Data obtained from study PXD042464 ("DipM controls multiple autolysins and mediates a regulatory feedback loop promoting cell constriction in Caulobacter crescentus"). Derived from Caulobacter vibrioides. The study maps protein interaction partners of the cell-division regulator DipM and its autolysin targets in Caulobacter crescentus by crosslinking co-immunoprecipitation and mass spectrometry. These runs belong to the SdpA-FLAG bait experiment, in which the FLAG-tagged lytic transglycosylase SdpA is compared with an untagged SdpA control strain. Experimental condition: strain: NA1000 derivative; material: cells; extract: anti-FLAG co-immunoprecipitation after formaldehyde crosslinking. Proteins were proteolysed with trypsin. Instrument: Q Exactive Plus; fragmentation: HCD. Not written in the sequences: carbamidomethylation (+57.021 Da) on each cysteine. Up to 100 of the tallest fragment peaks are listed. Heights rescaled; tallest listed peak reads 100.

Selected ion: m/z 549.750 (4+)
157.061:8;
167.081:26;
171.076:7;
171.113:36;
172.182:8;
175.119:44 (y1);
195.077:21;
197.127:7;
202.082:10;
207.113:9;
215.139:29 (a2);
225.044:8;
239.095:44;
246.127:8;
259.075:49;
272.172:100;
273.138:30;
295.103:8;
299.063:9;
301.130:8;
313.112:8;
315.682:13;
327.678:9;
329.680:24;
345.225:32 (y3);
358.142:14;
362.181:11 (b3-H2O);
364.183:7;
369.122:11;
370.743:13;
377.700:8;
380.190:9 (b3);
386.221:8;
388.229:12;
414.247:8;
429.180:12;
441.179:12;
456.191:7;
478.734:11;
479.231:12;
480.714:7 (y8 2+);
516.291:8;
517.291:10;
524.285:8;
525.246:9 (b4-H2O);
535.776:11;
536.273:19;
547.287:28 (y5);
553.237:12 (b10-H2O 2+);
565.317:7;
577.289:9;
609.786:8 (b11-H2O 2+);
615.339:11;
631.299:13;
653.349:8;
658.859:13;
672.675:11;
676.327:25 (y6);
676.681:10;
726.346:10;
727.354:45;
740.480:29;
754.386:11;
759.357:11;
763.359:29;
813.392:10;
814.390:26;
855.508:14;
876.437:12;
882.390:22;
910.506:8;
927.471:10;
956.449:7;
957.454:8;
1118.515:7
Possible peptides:
- EIHYAEGAHDLHM(ox)ESDAVR | 90%
Bond coverage: 6 of 18 | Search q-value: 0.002 | Protein match: Lysophospholipase L2 (CCNA_01808, A0A0H3C897) | Protein positions: 311-329 | Organism: Caulobacter vibrioides | Order not shown by the fragments: E1-H3, Y4-L11, H12-M13, S15-D16, A17-V18